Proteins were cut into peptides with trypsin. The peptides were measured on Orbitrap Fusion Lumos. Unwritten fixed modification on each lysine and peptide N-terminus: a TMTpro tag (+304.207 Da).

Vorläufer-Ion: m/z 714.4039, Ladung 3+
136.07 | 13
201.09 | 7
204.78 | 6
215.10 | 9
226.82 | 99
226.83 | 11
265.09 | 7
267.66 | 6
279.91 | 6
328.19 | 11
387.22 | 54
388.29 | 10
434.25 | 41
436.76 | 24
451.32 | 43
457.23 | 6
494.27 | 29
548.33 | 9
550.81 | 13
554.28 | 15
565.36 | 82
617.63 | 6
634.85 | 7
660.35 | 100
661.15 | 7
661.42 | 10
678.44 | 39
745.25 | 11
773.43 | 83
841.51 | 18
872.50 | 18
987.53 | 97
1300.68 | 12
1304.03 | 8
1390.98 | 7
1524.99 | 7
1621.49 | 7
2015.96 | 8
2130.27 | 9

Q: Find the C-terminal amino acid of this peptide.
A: The residue is lysine (K).

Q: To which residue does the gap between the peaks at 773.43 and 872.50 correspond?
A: The difference is 99.07, which corresponds to valine (V), residue mass 99.07.

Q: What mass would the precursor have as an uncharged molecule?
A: Applying (m/z − 1.00728) × 3 yields 2140.190 Da.

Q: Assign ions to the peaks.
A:
y_1 +K	451.32
y_2 +N	565.36
y_3 +L	678.44
y_4 +Y	841.51
b_1 +E	434.25
b_3 +PE	660.35
b_4 +I	773.43
b_5 +V	872.50
b_6 +D	987.53
y_2-NH3	548.33
y_3-NH3	661.42
int(AE)	201.09
int(VD)	215.10
int(IVD)	328.19
int(EIVD)	457.23
int(PEIVD)	554.28
imm. Y	136.07

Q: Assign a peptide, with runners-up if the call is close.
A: EPEIVDLAEYLNK
Estimated confidence: 0.99

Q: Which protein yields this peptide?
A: UDP-N-acetylglucosamine 1-carboxyvinyltransferase (murA, Q6MRK7), residues 185 to 197.

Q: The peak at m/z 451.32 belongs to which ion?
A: Ion y_1 is the peak at m/z 451.32: the last residue (K), charge 1+.

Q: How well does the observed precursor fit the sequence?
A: Using the theoretical m/z of 714.4044, one obtains an error of -0.7 ppm.

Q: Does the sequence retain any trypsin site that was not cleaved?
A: None present.